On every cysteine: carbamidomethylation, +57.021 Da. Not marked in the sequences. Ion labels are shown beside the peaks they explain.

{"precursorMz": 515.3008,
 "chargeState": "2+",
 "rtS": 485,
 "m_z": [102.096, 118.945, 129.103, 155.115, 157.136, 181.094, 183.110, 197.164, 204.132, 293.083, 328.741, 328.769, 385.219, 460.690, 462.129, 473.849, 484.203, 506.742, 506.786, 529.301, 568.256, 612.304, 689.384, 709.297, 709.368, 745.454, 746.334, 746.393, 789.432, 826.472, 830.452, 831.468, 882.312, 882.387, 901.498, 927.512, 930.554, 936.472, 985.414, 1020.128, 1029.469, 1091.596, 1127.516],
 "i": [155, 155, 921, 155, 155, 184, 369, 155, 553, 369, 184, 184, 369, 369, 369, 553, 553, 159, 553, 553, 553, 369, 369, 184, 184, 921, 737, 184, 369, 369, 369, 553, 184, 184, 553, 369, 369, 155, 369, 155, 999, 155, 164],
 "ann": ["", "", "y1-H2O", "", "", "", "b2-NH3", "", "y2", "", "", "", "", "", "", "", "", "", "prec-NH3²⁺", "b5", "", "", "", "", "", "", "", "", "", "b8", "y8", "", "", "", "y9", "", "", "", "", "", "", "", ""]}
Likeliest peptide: KAESLPTVGK - good, 90%
Formula: C45H80N12O15
Calculated monoisotopic mass: 1028.5866 Da
Precursor error: +0.4 ppm
Backbone bonds with an ion: 4 of 9
Order not fixed by the main ion series: E3-L5, P6-V8, G9-K10

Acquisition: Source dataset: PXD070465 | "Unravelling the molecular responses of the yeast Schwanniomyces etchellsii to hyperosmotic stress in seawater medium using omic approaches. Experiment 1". Schwanniomyces etchellsii was grown in freshwater-based (YPD) or seawater-based (SW-YPD) medium and sampled at different growth stages. Proteomes were compared to find molecular features behind its halotolerance. The sample: organism: Schwanniomyces etchellsii; strain: CECT 11406; material: yeast cells. Peptides were generated by digestion with trypsin. The instrument was TripleTOF 6600+.